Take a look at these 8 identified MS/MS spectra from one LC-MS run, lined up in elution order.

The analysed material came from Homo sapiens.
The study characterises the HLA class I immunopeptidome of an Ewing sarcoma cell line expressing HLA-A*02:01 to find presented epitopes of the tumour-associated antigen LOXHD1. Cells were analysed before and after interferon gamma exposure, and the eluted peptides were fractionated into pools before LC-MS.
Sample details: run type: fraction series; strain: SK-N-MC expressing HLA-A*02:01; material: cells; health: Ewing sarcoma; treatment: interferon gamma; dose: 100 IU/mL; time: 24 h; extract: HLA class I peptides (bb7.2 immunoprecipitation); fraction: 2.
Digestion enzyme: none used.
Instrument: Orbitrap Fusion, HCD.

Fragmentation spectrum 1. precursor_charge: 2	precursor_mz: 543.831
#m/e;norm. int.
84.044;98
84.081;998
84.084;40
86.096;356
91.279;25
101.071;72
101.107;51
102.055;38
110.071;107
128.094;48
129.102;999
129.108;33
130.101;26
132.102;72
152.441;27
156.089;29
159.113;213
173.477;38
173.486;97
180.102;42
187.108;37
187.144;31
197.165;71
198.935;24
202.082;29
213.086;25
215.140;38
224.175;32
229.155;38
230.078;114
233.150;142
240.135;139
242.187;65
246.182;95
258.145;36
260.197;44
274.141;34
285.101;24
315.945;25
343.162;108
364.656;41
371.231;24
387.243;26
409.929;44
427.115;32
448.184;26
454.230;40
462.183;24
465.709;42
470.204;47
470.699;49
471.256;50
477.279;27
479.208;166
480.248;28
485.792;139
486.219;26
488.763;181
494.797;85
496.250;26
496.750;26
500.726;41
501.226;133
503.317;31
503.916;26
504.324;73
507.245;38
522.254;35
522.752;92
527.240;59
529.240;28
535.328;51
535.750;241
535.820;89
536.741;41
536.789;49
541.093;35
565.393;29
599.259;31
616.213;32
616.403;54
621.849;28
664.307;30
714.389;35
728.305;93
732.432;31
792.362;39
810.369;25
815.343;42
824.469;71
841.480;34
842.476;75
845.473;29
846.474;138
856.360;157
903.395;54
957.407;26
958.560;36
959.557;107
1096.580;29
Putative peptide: KLNDIKEKV
P(correct): 0.90
Lower-ranked matches: none found
Chemical formula: C48H87N13O15; Monoisotopic mass: 1085.6445 Da; Bonds covered: 5 of 8; Source protein: DNA repair protein RAD50 (RAD50, Q92878)
Annotation:
| m/z | ion |
|---|---|
| 84.044 | Imm-E-H2O |
| 84.081 | Imm-K-NH3 |
| 86.096 | Imm-L/I |
| 101.107 | a1 |
| 102.055 | Imm-E |
| 224.175 | b2-H2O |
| 229.155 | y2-NH3 |
| 242.187 | b2 |
| 246.182 | y2 |
| 454.230 | b4-NH3 |
| 471.256 | b4 |
| 503.317 | y4 |
| 616.403 | y5 |
| 841.480 | b7 |
| 845.473 | y7 |
| 958.560 | y8 |

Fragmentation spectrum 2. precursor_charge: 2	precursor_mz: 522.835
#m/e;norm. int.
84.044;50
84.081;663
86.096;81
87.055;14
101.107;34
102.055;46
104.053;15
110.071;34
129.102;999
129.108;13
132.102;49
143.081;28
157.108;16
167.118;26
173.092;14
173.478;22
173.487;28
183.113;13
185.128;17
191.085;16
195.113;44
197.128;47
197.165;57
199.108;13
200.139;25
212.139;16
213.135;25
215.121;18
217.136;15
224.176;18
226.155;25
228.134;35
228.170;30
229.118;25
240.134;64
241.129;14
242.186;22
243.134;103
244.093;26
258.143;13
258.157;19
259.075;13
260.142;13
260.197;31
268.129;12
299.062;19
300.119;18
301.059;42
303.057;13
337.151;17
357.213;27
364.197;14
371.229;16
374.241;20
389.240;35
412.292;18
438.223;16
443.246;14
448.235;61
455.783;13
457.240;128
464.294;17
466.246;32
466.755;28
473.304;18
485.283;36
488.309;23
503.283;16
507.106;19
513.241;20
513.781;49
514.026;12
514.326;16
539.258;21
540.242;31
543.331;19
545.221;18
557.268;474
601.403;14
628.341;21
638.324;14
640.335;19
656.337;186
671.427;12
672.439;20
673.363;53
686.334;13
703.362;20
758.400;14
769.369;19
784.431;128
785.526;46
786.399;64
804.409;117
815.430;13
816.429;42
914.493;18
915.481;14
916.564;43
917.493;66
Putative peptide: KMLAKVKQV
P(correct): 0.90
Lower-ranked matches: none found
Chemical formula: C47H89N13O11S; Monoisotopic mass: 1043.6525 Da; Bonds covered: 7 of 8; Source protein: Interferon-induced protein 44-like (IFI44L, Q53G44)
Annotation:
| m/z | ion |
|---|---|
| 84.044 | Imm-Q-NH3 |
| 84.081 | Imm-K-NH3 |
| 86.096 | Imm-L/I |
| 101.107 | a1 |
| 104.053 | Imm-M |
| 228.134 | y2-H2O |
| 229.118 | y2-NH3 |
| 260.142 | b2 |
| 357.213 | y3-NH3 |
| 374.241 | y3 |
| 455.783 | b8-NH3 2+ |
| 464.294 | b8 2+ |
| 473.304 | y4 |
| 601.403 | y5 |
| 671.427 | b6 |
| 672.439 | y6 |
| 785.526 | y7 |
| 916.564 | y8 |
Probable co-eluting peptide: KLTAENEKL [z=2] - y1 132.102, b2 242.186, y2 260.197, y3 389.240, y4 503.283, y6 703.362, b7 786.399, y7 804.409, b8 914.493, y8 917.493

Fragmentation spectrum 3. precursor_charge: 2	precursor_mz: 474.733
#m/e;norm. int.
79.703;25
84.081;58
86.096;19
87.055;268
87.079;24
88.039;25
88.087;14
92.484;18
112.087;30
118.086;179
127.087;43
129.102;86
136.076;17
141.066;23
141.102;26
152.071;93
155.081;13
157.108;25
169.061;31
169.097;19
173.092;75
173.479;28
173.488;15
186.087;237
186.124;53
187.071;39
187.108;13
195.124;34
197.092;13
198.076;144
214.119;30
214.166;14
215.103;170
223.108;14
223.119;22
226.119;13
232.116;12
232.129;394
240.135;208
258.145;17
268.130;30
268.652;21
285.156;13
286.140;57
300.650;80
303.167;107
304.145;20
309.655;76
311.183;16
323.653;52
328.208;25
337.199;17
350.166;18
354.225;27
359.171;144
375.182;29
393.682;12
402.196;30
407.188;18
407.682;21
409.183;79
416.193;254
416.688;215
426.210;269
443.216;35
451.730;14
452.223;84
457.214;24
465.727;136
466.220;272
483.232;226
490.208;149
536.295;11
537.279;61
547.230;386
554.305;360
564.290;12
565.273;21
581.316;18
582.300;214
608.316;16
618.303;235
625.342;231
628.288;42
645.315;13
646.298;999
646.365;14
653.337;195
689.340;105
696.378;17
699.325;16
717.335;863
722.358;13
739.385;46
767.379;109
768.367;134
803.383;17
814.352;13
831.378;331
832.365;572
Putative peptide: RM[Oxidation]ADGVANV
P(correct): 0.99
Lower-ranked matches: none found
Chemical formula: C37H65N13O14S; Monoisotopic mass: 947.4495 Da; Bonds covered: 7 of 8; Source protein: Cytosolic 5'-nucleotidase 3A (NT5C3A, Q9H0P0)
Annotation:
| m/z | ion |
|---|---|
| 87.055 | Imm-N |
| 88.039 | Imm-D |
| 112.087 | Imm-R-NH3 |
| 118.086 | y1 |
| 186.087 | int AN |
| 187.071 | int AD |
| 214.119 | y2-H2O |
| 215.103 | y2-NH3 |
| 232.129 | y2 |
| 285.156 | y3-H2O |
| 286.140 | y3-NH3 |
| 303.167 | y3 |
| 304.145 | b2 |
| 311.183 | b3-CH4SO |
| 323.653 | b6 2+ |
| 350.166 | b7-H2O 2+ |
| 359.171 | b7 2+ |
| 375.182 | b3 |
| 407.188 | b8-H2O 2+ |
| 407.682 | b8-NH3 2+ |
| 416.193 | b8 2+ |
| 426.210 | b4-CH4SO |
| 465.727 | precursor-H2O 2+ |
| 466.220 | precursor-NH3 2+ |
| 483.232 | b5-CH4SO |
| 490.208 | b4 |
| 547.230 | b5 |
| 582.300 | b6-CH4SO |
| 618.303 | a6 |
| 628.288 | b6-H2O |
| 645.315 | y7 |
| 646.298 | b6 |
| 653.337 | b7-CH4SO |
| 689.340 | a7 |
| 699.325 | b7-H2O |
| 717.335 | b7 |
| 767.379 | b8-CH4SO |
| 803.383 | a8 |
| 814.352 | b8-NH3 |
| 831.378 | b8 |

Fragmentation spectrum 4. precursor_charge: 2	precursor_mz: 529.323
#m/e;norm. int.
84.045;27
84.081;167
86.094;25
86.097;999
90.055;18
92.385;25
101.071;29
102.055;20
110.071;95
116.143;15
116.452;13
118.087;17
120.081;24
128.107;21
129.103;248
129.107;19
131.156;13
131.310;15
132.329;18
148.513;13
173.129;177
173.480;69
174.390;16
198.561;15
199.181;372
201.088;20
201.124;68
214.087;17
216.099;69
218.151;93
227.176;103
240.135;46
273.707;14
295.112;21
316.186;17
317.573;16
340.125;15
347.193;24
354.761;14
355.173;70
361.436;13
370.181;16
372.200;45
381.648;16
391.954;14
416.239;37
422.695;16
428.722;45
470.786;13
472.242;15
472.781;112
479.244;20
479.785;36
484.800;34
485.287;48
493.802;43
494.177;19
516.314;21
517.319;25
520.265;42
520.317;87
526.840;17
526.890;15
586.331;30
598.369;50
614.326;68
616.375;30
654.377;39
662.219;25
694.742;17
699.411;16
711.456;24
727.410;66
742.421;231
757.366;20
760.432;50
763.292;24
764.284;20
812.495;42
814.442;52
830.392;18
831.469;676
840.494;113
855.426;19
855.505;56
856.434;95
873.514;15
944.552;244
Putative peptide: ILSQRIEKA
P(correct): 0.99
Lower-ranked matches: none found
Chemical formula: C46H84N14O14; Monoisotopic mass: 1056.6291 Da; Bonds covered: 7 of 8; Source protein: Nesprin-2 (SYNE2, Q8WXH0)
Annotation:
| m/z | ion |
|---|---|
| 84.045 | Imm-E-H2O |
| 84.081 | Imm-K-NH3 |
| 86.097 | Imm-L/I |
| 90.055 | y1 |
| 101.071 | Imm-Q |
| 102.055 | Imm-E |
| 199.181 | a2 |
| 201.124 | y2-NH3 |
| 216.099 | int SQ |
| 218.151 | y2 |
| 227.176 | b2 |
| 347.193 | y3 |
| 372.200 | int SQR |
| 416.239 | y7 2+ |
| 472.781 | y8 2+ |
| 484.800 | b8 2+ |
| 485.287 | int LSQR |
| 520.317 | precursor-H2O 2+ |
| 598.369 | b5 |
| 616.375 | y5 |
| 711.456 | b6 |
| 727.410 | y6-NH3 |
| 814.442 | y7-NH3 |
| 831.469 | y7 |
| 840.494 | b7 |
| 944.552 | y8 |

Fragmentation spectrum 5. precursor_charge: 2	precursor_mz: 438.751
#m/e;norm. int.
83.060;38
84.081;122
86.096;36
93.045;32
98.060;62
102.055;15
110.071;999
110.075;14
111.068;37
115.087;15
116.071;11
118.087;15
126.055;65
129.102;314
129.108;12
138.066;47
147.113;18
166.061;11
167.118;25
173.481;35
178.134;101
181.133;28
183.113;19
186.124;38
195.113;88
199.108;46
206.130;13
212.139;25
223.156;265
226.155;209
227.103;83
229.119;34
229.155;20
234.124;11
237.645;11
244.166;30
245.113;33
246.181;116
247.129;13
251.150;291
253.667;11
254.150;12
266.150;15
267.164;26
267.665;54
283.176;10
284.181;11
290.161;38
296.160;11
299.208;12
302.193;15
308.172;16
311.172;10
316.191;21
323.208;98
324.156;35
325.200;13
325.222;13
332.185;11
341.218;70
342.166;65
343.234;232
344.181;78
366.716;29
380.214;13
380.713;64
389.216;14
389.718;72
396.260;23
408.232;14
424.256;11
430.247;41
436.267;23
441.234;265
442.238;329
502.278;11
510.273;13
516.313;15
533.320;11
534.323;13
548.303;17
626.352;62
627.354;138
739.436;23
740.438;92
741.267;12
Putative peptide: HLGKPPEV
P(correct): 0.99
Lower-ranked matches: none found
Chemical formula: C40H65N11O11; Monoisotopic mass: 875.4865 Da; Bonds covered: 7 of 7; Source protein: Coatomer subunit epsilon (COPE, O14579)
Annotation:
| m/z | ion |
|---|---|
| 84.081 | Imm-K-NH3 |
| 86.096 | Imm-L/I |
| 102.055 | Imm-E |
| 110.071 | Imm-H |
| 118.087 | y1 |
| 223.156 | a2 |
| 229.119 | y2-H2O |
| 247.129 | y2 |
| 251.150 | b2 |
| 267.164 | b5 2+ |
| 283.176 | int GKP |
| 290.161 | b3-H2O |
| 299.208 | int LGK |
| 308.172 | b3 |
| 323.208 | int KPP |
| 324.156 | int PPE |
| 344.181 | y3 |
| 380.214 | b7 2+ |
| 396.260 | int LGKP |
| 436.267 | b4 |
| 441.234 | y4 |
| 533.320 | b5 |
| 626.352 | y6 |
| 739.436 | y7 |

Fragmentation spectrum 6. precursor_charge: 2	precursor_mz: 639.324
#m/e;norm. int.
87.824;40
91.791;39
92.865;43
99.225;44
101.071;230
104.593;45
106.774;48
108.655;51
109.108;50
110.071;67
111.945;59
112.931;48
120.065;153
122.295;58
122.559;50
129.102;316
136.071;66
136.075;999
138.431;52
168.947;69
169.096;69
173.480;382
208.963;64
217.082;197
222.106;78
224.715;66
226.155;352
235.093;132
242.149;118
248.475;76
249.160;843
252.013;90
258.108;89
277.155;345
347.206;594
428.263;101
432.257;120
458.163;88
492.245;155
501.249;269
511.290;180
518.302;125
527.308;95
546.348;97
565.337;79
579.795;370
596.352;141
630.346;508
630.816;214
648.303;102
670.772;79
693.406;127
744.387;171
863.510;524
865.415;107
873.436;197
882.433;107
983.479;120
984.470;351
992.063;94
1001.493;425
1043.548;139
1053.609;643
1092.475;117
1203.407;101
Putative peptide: YLQENPKGLDT
P(correct): 0.99
Lower-ranked matches: none found
Chemical formula: C56H88N14O20; Monoisotopic mass: 1276.6299 Da; Bonds covered: 6 of 10; Source protein: B-cell lymphoma/leukemia 10 (BCL10, O95999)
Annotation:
| m/z | ion |
|---|---|
| 101.071 | Imm-Q |
| 120.065 | y1 |
| 136.075 | Imm-Y |
| 217.082 | y2-H2O |
| 226.155 | int PK |
| 235.093 | y2 |
| 242.149 | int LQ |
| 249.160 | a2 |
| 258.108 | int QE |
| 277.155 | b2 |
| 492.245 | y9-H2O 2+ |
| 501.249 | y9 2+ |
| 511.290 | int PKGLD |
| 579.795 | b10 2+ |
| 630.346 | y6 |
| 630.816 | precursor-NH3 2+ |
| 648.303 | b5 |
| 744.387 | y7 |
| 873.436 | b7 |
| 983.479 | y9-H2O |
| 984.470 | y9-NH3 |
| 1001.493 | y9 |
| 1043.548 | b9 |

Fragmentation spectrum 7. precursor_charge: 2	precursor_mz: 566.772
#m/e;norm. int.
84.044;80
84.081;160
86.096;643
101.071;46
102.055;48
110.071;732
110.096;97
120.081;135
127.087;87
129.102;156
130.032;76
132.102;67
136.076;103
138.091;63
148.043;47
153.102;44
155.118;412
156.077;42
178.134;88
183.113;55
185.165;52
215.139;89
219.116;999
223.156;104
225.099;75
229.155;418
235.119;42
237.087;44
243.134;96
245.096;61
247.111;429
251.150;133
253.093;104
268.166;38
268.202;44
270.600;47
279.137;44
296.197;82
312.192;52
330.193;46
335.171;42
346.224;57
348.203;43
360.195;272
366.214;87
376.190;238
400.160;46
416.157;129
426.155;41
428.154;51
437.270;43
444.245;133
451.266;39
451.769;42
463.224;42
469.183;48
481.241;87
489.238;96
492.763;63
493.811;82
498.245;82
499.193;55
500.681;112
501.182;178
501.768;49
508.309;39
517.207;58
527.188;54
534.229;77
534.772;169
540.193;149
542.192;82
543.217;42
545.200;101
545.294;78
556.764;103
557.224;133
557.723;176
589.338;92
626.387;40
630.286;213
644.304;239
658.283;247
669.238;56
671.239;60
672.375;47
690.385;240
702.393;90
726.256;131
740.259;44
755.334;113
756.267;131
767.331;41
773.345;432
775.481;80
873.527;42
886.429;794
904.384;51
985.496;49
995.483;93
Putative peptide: M[Oxidation]VLEYDHPL
P(correct): 0.99
Lower-ranked matches: none found
Chemical formula: C51H77N11O16S; Monoisotopic mass: 1131.5270 Da; Bonds covered: 8 of 8; Source protein: Nck-associated protein 1-like (NCKAP1L, P55160)
Annotation:
| m/z | ion |
|---|---|
| 84.044 | Imm-E-H2O |
| 86.096 | Imm-L/I |
| 102.055 | Imm-E |
| 110.071 | Imm-H |
| 132.102 | y1 |
| 136.076 | Imm-Y |
| 183.113 | b2-CH4SO |
| 215.139 | int LE-CO |
| 219.116 | a2 |
| 225.099 | int DH-CO |
| 229.155 | y2 |
| 235.119 | int HP |
| 243.134 | int LE |
| 247.111 | b2 |
| 253.093 | int DH |
| 296.197 | b3-CH4SO |
| 348.203 | y3-H2O |
| 360.195 | b3 |
| 366.214 | y3 |
| 416.157 | int YDH |
| 481.241 | y4 |
| 489.238 | b4 |
| 534.772 | precursor-CH4SO 2+ |
| 545.200 | int EYDH |
| 644.304 | y5 |
| 755.334 | y6-H2O |
| 767.331 | b6 |
| 773.345 | y6 |
| 886.429 | y7 |
| 904.384 | b7 |
| 985.496 | y8 |
Probable co-eluting peptide: KM[Oxidation]LSITPSQL [z=2] - y4 444.245, y5 545.294, b5 589.338, b6 690.385

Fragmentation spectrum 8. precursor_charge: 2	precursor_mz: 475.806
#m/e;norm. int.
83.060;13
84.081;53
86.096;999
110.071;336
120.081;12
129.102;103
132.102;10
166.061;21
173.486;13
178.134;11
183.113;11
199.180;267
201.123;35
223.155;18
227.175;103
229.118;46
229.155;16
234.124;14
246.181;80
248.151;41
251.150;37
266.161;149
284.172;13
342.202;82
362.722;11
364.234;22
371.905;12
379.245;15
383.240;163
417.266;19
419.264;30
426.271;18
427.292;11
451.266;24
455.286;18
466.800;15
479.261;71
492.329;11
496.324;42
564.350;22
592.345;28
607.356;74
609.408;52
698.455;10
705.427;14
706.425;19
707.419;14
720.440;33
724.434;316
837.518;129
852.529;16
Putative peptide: ILDLIHKV
P(correct): 0.99
Lower-ranked matches: none found
Chemical formula: C45H79N11O11; Monoisotopic mass: 949.5961 Da; Bonds covered: 7 of 7; Source protein: TATA-binding protein-associated factor 172 (BTAF1, O14981)
Annotation:
| m/z | ion |
|---|---|
| 84.081 | Imm-K-NH3 |
| 86.096 | Imm-L/I |
| 110.071 | Imm-H |
| 199.180 | a2 |
| 201.123 | int LD-CO |
| 223.155 | int IH-CO |
| 227.175 | b2 |
| 229.118 | int LD |
| 229.155 | y2-NH3 |
| 246.181 | y2 |
| 251.150 | int IH |
| 266.161 | int HK |
| 342.202 | b3 |
| 362.722 | y6 2+ |
| 364.234 | int LIH |
| 379.245 | int IHK |
| 383.240 | y3 |
| 417.266 | b7 2+ |
| 419.264 | y7 2+ |
| 427.292 | a4 |
| 455.286 | b4 |
| 466.800 | precursor-H2O 2+ |
| 479.261 | int DLIH |
| 492.329 | int LIHK |
| 496.324 | y4 |
| 609.408 | y5 |
| 705.427 | b6 |
| 706.425 | y6-H2O |
| 724.434 | y6 |
| 837.518 | y7 |